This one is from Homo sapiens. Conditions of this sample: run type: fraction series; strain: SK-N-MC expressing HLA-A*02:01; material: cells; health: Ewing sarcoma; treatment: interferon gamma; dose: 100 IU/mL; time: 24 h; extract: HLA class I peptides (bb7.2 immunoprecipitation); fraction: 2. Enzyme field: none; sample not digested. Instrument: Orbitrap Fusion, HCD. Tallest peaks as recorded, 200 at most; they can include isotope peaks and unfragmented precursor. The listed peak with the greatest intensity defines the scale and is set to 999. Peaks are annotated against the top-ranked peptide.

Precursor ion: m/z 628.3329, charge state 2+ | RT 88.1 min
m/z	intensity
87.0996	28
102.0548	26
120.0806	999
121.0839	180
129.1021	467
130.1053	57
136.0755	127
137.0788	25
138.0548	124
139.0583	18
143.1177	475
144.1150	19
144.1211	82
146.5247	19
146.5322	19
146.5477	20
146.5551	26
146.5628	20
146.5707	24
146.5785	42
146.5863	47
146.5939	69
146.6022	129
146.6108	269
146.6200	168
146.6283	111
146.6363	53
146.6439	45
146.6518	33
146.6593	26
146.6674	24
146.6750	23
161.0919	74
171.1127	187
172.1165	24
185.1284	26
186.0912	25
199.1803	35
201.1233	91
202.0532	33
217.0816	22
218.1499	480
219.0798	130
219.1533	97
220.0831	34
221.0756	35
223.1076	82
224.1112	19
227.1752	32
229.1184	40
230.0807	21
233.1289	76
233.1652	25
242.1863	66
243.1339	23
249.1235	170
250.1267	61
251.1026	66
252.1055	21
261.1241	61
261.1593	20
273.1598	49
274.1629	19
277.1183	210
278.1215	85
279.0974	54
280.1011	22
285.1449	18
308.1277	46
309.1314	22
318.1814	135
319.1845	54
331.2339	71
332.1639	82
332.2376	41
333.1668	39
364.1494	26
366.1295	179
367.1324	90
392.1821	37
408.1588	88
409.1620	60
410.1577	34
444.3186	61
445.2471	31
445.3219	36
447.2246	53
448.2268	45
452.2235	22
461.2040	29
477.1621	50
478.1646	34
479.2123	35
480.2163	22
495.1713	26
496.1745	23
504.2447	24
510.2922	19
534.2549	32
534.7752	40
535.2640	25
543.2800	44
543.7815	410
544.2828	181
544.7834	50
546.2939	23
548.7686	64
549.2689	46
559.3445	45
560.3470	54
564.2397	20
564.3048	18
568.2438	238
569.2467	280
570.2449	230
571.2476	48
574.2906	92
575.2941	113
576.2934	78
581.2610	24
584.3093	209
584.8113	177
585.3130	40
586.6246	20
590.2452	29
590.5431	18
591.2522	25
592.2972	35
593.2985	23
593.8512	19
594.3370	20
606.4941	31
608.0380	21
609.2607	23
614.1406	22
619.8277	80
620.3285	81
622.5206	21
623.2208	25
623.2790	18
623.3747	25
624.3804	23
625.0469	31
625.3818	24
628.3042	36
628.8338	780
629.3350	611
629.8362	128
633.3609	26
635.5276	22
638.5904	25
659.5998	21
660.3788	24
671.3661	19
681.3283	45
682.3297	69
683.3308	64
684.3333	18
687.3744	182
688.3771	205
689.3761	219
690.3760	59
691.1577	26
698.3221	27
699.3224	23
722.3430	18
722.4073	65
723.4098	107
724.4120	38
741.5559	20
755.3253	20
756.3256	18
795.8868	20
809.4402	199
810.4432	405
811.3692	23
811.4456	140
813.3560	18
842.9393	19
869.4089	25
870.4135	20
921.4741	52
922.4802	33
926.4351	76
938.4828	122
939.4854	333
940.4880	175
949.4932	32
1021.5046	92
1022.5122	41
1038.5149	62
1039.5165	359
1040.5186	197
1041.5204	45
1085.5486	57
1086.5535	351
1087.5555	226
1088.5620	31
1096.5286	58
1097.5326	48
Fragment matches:
120.0806: immonium F
218.1499: y2
143.1177: a2
809.4402: y7
171.1127: b2
121.0839: immonium F isotope
366.1295: int SYD
318.1814: b3
136.0755: immonium Y
938.4828: y8
575.2941: b10-NH3(2+)
219.1533: y2 isotope
201.1233: y2-NH3
367.1324: int SYD isotope
144.1211: a2 isotope
331.2339: y3
722.4073: y6
1038.5149: b9
444.3186: y4
1085.5486: y9
319.1845: b3 isotope
447.2246: b4
559.3445: y5
543.2800: y9(2+)
392.1821: int YDL
445.3219: y4 isotope
479.2123: int SYDL
534.2549: b5
102.0548: immonium E
364.1494: int FES
495.1713: int ESYD
137.0788: immonium Y isotope
172.1165: b2 isotope
480.2163: int SYDL isotope
Suggested sequence: GLFESYDLLKA
Reliability: near certain, 99%
Not ruled out: n/a
Formula: C59H90N12O18; Precursor mass error: +1.3 ppm; Explained intensity: 25%; Cleavages seen: 8 of 10; From protein: Proton-coupled zinc antiporter SLC30A5 (SLC30A5, Q8TAD4); Protein positions: 46-56; Organism: Homo sapiens